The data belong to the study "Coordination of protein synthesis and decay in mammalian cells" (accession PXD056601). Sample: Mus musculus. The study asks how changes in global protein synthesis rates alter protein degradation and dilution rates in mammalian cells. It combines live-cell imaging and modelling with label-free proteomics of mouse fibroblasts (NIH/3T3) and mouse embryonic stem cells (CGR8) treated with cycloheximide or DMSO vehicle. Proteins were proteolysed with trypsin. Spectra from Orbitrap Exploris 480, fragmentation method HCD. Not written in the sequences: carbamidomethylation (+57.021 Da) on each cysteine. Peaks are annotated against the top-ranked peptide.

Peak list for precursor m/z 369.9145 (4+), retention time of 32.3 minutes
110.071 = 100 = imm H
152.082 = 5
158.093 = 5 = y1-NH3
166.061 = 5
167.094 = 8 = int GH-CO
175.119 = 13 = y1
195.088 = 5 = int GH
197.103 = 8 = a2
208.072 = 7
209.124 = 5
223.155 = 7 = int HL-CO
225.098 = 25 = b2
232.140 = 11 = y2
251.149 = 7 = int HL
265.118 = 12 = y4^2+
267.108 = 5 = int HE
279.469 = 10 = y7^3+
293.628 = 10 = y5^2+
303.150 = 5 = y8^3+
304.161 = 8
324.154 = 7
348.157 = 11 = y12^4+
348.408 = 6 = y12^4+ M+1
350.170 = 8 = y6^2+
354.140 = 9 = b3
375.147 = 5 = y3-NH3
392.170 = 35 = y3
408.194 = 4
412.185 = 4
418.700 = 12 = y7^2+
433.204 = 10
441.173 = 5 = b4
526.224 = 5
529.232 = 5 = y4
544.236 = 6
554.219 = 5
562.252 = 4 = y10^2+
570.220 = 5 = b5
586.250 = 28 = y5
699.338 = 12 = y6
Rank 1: SHESEAHLGHCGR
Conf.: 0.99
Also possible: none found
Monoisotopic mass: 1475.6324 Da
Error: -2.4 ppm
Intensity explained: 84%
Source protein: SUN domain-containing protein 1 (Sun1, Q9D666)
Residues: 280-292
Stretches of unproven order: none